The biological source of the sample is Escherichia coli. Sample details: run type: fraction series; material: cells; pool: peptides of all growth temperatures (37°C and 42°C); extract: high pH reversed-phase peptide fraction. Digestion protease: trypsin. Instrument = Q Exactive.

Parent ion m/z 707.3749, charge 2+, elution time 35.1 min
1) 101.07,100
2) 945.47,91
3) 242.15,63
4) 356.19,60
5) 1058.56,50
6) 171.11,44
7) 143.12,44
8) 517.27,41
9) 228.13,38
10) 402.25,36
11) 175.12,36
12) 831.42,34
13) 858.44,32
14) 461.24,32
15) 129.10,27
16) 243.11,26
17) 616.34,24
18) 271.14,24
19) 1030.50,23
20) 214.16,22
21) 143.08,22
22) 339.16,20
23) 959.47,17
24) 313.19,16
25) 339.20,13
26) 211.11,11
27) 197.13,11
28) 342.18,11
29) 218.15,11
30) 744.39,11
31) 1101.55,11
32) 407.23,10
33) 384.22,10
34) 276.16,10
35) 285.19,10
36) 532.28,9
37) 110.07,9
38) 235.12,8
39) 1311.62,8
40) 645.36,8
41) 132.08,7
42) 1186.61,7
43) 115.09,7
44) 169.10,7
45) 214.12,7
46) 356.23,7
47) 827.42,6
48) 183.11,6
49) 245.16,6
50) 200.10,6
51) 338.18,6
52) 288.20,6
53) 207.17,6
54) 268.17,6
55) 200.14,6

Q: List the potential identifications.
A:
1. LNQLSNQVDNLR [very high, 99%]

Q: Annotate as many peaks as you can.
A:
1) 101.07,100 [Imm-Q]
2) 945.47,91 [y8]
3) 242.15,63 [int. QL]
4) 356.19,60 [b3]
5) 1058.56,50 [y9]
6) 171.11,44 [unassigned]
7) 143.12,44 [unassigned]
8) 517.27,41 [y4]
9) 228.13,38 [b2]
10) 402.25,36 [y3]
11) 175.12,36 [y1]
12) 831.42,34 [unassigned]
13) 858.44,32 [y7]
14) 461.24,32 [unassigned]
15) 129.10,27 [unassigned]
16) 243.11,26 [int. NQ]
17) 616.34,24 [y5]
18) 271.14,24 [unassigned]
19) 1030.50,23 [unassigned]
20) 214.16,22 [int. QL-CO]
21) 143.08,22 [unassigned]
22) 339.16,20 [b3-NH3]
23) 959.47,17 [unassigned]
24) 313.19,16 [unassigned]
25) 339.20,13 [unassigned]
26) 211.11,11 [b2-NH3]
27) 197.13,11 [unassigned]
28) 342.18,11 [int. NQV]
29) 218.15,11 [unassigned]
30) 744.39,11 [y6]
31) 1101.55,11 [unassigned]
32) 407.23,10 [unassigned]
33) 384.22,10 [unassigned]
34) 276.16,10 [unassigned]
35) 285.19,10 [unassigned]
36) 532.28,9 [unassigned]
37) 110.07,9 [unassigned]
38) 235.12,8 [unassigned]
39) 1311.62,8 [unassigned]
40) 645.36,8 [unassigned]
41) 132.08,7 [unassigned]
42) 1186.61,7 [y10]
43) 115.09,7 [unassigned]
44) 169.10,7 [unassigned]
45) 214.12,7 [unassigned]
46) 356.23,7 [unassigned]
47) 827.42,6 [unassigned]
48) 183.11,6 [unassigned]
49) 245.16,6 [unassigned]
50) 200.10,6 [unassigned]
51) 338.18,6 [b3-H2O]
52) 288.20,6 [y2]
53) 207.17,6 [unassigned]
54) 268.17,6 [unassigned]
55) 200.14,6 [a2]

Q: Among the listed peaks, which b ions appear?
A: b2 and b3.